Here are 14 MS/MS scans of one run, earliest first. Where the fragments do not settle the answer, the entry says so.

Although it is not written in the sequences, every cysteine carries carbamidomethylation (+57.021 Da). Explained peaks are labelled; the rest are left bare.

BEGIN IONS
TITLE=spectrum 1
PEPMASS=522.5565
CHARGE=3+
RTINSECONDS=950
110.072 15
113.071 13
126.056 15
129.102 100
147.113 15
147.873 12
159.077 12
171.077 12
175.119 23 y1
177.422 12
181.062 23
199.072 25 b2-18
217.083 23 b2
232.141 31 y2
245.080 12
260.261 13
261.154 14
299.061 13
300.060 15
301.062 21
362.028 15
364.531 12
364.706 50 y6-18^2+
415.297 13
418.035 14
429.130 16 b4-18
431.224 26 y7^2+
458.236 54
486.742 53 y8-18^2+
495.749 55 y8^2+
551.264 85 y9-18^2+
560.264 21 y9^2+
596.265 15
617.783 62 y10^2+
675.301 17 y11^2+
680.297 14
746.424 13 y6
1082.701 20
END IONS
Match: ESDDEEDEEKKGR
Probability correct: 99%
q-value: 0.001; Taxon: Mus musculus; Precursor neutral mass: 1564.648 Da

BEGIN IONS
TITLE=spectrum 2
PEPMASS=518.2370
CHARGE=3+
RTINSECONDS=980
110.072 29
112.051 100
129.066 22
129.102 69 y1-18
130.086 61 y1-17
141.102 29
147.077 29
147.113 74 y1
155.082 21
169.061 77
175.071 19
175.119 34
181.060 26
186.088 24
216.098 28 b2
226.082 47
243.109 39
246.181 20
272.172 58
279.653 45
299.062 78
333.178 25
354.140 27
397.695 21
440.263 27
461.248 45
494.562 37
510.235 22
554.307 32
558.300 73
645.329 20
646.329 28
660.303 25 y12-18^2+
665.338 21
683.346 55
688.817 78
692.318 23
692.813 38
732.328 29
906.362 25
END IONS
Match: SQEETDSTKEEAAK
Probability correct: 60%
Precursor neutral mass: 1551.689 Da

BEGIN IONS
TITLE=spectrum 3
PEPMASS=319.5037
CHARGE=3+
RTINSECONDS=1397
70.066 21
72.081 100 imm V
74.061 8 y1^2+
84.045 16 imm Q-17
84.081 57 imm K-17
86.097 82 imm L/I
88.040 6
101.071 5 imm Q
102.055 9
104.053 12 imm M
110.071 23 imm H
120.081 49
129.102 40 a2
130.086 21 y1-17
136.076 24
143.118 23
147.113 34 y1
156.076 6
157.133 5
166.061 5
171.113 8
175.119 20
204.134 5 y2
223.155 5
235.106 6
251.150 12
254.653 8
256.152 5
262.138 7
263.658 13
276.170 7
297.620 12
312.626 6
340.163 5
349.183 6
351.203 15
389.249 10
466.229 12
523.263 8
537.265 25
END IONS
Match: VGQSIMHGK
Probability correct: 70%
Precursor neutral mass: 955.489 Da

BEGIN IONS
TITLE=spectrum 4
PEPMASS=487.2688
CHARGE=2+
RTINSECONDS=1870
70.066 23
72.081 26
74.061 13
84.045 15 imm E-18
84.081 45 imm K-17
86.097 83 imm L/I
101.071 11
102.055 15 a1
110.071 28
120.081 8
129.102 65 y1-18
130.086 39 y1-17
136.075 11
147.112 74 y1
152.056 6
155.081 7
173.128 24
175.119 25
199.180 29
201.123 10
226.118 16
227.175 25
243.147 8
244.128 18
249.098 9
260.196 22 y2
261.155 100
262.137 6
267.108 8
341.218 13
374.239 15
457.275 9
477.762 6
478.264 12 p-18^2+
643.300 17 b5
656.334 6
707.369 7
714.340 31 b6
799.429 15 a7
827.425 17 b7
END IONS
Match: ERDIEALK
Probability correct: 60%
Precursor neutral mass: 972.523 Da

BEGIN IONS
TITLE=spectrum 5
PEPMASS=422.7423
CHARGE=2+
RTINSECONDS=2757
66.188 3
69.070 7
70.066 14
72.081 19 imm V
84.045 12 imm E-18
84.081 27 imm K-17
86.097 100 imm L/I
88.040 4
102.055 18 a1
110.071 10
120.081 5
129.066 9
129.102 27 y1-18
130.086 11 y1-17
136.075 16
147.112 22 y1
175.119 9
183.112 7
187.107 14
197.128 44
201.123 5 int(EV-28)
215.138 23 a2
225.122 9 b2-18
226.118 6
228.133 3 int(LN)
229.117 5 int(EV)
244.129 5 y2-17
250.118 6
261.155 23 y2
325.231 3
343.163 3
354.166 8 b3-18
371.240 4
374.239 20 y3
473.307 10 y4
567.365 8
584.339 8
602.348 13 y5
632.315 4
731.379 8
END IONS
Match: EIEVLNK
Probability correct: 99%
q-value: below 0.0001; Taxon: Mus musculus; Precursor neutral mass: 843.470 Da

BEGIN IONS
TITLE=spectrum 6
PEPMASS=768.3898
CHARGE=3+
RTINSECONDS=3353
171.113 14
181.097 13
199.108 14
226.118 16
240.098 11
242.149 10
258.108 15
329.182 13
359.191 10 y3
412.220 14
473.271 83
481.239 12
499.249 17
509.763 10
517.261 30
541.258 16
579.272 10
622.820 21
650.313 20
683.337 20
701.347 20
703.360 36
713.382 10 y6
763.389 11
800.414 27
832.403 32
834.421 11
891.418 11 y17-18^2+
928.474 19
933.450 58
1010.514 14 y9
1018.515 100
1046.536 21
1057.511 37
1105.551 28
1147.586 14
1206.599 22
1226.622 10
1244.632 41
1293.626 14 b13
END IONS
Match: VPLPPTDTSAQADPEAPEKPDK
Probability correct: 60%
Precursor neutral mass: 2302.148 Da

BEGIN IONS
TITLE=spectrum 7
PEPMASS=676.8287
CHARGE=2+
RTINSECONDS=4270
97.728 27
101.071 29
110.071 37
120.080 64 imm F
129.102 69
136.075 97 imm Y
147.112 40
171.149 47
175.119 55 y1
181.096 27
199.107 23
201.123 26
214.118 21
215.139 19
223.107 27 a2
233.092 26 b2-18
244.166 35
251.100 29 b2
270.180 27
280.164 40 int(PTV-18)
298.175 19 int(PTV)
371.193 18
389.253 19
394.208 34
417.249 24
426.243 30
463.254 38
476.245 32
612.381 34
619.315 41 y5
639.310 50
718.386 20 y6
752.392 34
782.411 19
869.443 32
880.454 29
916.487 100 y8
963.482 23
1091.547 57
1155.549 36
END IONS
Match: YSADPTVFAPER
Probability correct: 90%
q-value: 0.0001; Taxon: Mus musculus; Precursor neutral mass: 1351.643 Da
Another precursor seems to contribute: VVGAM(ox)QLYSVDR (2+), giving 476.245 [y4] | 639.310 [y5] | 752.392 [y6] | 880.454 [y7] | 1155.549 [y10]

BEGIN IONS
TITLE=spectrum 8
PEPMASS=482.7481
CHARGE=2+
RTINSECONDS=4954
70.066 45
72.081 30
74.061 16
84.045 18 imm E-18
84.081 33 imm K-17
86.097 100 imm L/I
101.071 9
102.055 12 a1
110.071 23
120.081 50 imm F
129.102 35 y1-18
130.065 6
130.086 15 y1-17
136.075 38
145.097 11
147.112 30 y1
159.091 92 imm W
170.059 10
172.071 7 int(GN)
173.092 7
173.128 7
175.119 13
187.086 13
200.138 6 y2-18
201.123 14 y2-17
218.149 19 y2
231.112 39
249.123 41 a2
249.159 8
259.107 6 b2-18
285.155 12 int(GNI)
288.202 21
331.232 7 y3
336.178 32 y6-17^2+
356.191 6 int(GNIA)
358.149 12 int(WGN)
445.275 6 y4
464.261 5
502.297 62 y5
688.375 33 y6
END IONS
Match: EFWGNIAK
Probability correct: 99%
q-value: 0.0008; Precursor neutral mass: 963.482 Da

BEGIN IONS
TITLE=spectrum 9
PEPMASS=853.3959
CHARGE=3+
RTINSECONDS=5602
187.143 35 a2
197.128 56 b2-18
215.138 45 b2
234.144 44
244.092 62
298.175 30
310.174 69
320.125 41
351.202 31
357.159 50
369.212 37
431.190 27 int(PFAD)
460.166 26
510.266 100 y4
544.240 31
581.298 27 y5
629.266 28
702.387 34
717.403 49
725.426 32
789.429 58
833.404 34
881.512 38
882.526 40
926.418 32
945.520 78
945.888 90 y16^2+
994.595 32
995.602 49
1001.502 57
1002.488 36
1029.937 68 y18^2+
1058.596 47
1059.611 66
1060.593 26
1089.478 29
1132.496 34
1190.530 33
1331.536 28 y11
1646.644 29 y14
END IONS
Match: LTLTAPAPFADESSCQCQAPHEK
Probability correct: 90%
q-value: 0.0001; Taxon: Mus musculus; Precursor neutral mass: 2557.166 Da
Another precursor seems to contribute: TDQDSVIGVSPAVM(ox)IR (2+), giving 460.166 [b4] | 789.429 [y7] | 945.520 [y9] | 1058.596 [y10]

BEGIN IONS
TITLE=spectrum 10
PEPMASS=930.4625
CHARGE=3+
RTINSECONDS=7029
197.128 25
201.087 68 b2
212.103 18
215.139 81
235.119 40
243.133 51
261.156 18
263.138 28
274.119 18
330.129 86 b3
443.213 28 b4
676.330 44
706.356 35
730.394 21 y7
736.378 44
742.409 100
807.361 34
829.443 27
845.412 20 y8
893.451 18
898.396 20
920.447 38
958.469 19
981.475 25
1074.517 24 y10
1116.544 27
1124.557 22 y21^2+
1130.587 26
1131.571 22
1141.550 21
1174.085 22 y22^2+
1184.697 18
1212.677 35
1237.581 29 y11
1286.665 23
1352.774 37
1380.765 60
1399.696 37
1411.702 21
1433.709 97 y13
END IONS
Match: AEEIVNGMIEAAKPVYTQDCPLAAAK
Probability correct: 90%
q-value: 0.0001; Taxon: Mus musculus; Precursor neutral mass: 2788.366 Da

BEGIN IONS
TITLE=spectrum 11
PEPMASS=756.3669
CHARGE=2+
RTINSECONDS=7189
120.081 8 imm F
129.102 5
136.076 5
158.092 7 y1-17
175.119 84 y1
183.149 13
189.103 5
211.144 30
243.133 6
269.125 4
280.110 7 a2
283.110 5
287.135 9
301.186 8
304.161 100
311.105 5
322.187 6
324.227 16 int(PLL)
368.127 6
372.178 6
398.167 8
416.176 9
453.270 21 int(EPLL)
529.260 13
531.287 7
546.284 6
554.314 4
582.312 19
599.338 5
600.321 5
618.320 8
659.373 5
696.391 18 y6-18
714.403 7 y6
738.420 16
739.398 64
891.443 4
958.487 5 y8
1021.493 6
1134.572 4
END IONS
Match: CFFVDESEPLLR
Probability correct: 90%
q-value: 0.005; Taxon: Mus musculus; Precursor neutral mass: 1510.719 Da

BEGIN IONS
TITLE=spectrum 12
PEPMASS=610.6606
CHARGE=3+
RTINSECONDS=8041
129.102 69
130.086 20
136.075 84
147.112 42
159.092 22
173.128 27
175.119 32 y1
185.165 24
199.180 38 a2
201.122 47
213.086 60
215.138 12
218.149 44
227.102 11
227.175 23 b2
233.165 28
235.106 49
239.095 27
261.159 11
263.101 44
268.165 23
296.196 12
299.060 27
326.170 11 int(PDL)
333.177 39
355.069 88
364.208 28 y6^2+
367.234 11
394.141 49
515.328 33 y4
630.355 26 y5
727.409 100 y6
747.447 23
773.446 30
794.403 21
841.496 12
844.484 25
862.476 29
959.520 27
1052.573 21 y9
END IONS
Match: ILDFSTTPDLPDQVLR
Probability correct: 90%
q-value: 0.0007; Taxon: Mus musculus; Precursor neutral mass: 1828.960 Da

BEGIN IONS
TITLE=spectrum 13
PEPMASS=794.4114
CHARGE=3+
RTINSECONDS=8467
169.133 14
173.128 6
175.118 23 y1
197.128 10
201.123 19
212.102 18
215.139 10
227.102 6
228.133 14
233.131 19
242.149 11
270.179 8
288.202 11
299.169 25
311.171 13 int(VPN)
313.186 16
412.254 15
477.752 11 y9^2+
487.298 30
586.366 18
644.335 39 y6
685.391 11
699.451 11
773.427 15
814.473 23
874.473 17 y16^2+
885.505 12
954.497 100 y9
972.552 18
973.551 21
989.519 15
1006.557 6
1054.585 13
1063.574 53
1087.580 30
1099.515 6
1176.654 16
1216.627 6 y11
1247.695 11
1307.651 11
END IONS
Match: ASSQYPFAVTLYVPNVPEGSVR
Probability correct: 60%
Precursor neutral mass: 2380.212 Da

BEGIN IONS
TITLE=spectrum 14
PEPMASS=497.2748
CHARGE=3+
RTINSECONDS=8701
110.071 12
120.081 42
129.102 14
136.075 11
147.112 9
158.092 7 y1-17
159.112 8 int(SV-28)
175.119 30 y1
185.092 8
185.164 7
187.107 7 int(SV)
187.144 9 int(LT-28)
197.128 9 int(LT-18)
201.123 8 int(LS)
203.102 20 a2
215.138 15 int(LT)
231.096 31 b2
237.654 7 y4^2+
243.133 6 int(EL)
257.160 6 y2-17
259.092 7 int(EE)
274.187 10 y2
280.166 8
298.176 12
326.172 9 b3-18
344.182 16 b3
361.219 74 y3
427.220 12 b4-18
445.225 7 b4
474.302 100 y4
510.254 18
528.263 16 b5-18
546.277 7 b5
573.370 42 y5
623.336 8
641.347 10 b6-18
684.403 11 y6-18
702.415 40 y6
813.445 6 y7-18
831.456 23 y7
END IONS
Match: TELTTLEEVLSVR
Probability correct: 99%
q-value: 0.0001; Taxon: Mus musculus; Precursor neutral mass: 1488.803 Da

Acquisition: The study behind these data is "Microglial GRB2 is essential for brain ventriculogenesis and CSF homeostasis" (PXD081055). The sample material stems from Mus musculus. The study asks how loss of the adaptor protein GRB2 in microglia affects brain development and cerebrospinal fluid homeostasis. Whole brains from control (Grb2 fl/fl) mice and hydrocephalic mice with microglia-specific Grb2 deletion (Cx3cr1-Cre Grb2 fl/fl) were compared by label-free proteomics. The sample: material: whole brain; genotype: wild type (Grb2 fl/fl control). Protein digestion was performed with trypsin. The mass spectrometer used was Q Exactive Plus, with HCD as the fragmentation method.